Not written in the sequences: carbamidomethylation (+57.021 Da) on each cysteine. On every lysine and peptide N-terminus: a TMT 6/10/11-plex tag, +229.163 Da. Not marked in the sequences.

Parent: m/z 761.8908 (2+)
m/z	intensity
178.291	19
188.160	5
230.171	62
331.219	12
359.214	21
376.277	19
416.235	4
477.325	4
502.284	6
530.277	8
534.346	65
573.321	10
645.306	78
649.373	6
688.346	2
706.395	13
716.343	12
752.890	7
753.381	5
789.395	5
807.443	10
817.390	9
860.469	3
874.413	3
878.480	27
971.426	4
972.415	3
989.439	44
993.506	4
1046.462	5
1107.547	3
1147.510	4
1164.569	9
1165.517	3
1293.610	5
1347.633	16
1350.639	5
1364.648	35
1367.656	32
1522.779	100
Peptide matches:
* EGNDATGDGTK	0.99
Precursor mass error: -0.4 ppm; Matched intensity: 81%; Source protein: Asparagine--tRNA ligase, cytoplasmic (Nars1, Q8BP47); Position in protein: 23-33; Residues whose order the peaks leave open: none
Peak assignments: y1 (376.28), y2 (477.33), y3 (534.35), y4 (649.37), y5 (706.40), y6 (807.44), y7 (878.48), y8 (993.51), y9 (1107.55), y10 (1164.57), b1 (359.21), b2 (416.24), b3 (530.28), b4 (645.31), b5 (716.34), b6 (817.39), b7 (874.41), b8 (989.44), b9 (1046.46), b10 (1147.51), y7-H2O (860.47), b8-H2O (971.43), b8-NH3 (972.42), a1 (331.22), a3 (502.28), a5 (688.35), a6 (789.40), prec-H2O^2 (752.89), prec-NH3^2 (753.38), prec (1522.78), tag ion (230.17)

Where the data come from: Sample source (organism): Mus musculus. Sample details: strain: C57BL/6J background; material: liver; tmt channels: wild type and ob/ob mouse livers. Proteins were cut into peptides with trypsin. MS used: Orbitrap Fusion Lumos. These are deconvoluted peaks, so an ion of higher charge, the precursor included, can appear at its 1+ m/z.